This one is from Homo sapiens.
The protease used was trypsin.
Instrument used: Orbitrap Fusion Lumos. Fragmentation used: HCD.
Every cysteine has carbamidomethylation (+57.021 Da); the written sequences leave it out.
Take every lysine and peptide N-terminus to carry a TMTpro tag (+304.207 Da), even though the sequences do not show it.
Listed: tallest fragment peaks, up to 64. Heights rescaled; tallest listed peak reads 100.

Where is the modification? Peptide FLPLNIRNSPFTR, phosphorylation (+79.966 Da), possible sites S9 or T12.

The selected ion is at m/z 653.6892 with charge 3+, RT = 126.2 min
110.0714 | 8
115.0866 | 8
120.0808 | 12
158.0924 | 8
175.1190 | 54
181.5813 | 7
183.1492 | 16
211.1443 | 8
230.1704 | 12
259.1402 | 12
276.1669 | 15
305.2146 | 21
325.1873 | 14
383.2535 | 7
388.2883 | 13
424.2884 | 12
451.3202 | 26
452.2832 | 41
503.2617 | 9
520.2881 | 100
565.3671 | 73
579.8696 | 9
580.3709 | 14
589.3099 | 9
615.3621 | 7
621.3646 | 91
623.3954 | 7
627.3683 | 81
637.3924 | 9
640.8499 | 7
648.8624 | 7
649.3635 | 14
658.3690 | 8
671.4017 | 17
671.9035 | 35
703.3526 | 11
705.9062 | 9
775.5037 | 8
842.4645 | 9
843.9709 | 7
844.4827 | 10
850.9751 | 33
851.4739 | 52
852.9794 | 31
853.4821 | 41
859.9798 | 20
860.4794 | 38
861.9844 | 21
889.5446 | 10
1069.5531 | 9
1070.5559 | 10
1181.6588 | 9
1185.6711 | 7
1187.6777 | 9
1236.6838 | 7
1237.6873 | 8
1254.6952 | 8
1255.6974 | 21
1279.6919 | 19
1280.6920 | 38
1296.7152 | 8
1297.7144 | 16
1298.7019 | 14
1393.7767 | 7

Site = S9; peptide = FLPLNIRNS(ph)PFTR. On the basis of y2 at 276.1669 and y4 at 520.2881, the site that fits is S9, not T12.

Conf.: 99%
Explained peaks:
| m/z | ion |
|---|---|
| 120.0808 | Imm-F |
| 158.0924 | y1-NH3 |
| 175.1190 | y1 |
| 259.1402 | y2-NH3 |
| 276.1669 | y2 |
| 305.2146 | cleaved tag |
| 325.1873 | int PLN |
| 424.2884 | a1 |
| 452.2832 | b1 |
| 503.2617 | y4-NH3 |
| 520.2881 | y4 |
| 565.3671 | b2 |
| 579.8696 | b7++ |
| 589.3099 | y5-H3PO4 |
| 648.8624 | y11-H3PO4++ |
| 671.4017 | b9-H3PO4++ |
| 703.3526 | y6-H3PO4 |
| 775.5037 | b4 |
| 889.5446 | b5 |
| 1296.7152 | y11-H3PO4 |